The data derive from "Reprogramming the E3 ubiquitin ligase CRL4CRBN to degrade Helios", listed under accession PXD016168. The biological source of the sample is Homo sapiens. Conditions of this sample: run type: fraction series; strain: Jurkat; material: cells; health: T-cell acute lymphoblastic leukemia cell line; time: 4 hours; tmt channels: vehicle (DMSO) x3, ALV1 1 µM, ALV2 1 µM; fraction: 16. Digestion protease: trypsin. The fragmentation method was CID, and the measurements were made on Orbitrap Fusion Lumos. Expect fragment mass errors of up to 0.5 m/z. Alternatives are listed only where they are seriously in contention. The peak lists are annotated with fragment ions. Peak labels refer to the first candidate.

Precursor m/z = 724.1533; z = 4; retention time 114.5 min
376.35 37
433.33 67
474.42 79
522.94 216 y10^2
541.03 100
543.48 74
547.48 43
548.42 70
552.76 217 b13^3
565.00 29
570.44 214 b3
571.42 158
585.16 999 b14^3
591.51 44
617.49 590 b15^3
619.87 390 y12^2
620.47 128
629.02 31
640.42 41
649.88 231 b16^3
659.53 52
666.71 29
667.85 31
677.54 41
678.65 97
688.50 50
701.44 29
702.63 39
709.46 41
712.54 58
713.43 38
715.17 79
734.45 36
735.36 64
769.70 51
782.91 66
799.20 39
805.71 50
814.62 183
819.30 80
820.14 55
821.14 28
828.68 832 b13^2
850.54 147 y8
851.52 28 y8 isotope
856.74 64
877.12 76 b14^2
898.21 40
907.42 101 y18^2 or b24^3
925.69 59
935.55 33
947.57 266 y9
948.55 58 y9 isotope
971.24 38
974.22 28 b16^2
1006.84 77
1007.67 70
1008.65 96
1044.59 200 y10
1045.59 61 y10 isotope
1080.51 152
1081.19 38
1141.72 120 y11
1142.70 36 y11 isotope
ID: [+229.1629]-SRPPEERPPGLPLPPPPPSSSAVFR (prob. 0.90)
Monoisotopic mass: 2892.5813 Da | Mass error: +1.0 ppm | Explained intensity: 63% | Bond coverage: 6 of 24 | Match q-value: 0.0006 | From protein: Protein PRRC2A (PRRC2A, P48634) | Position in protein: 1440-1464 | Organism: Homo sapiens | Observed mass: 2892.584 Da